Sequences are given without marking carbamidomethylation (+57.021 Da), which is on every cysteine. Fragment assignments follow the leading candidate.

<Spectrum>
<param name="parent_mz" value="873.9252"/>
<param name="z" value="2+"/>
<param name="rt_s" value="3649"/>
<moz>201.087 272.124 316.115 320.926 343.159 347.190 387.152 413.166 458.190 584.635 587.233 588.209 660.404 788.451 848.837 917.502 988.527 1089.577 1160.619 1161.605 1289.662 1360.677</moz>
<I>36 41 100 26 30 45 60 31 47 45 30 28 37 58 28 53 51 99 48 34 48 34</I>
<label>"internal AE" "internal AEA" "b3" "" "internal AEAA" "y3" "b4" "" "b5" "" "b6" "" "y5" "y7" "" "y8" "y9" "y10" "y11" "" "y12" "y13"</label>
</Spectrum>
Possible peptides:
- DAEAAEATAEGALK[+72.0211]AEK	fairly high
Mods: lactylation on K14; Molecular formula: C72H119N19O31; Monoisotopic mass: 1745.8319 Da; Share of listed intensity explained: 81%; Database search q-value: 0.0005; Protein: Nuclear receptor corepressor 2 (NCOR2, Q9Y618); Residues: 879-895; Neutral mass: 1745.836 Da

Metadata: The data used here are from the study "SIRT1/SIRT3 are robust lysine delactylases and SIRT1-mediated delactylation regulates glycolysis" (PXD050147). The sample analysed here came from Homo sapiens. The protein sample was treated with trypsin for digestion. Spectra were acquired by HCD fragmentation; the instrument was Q Exactive HF.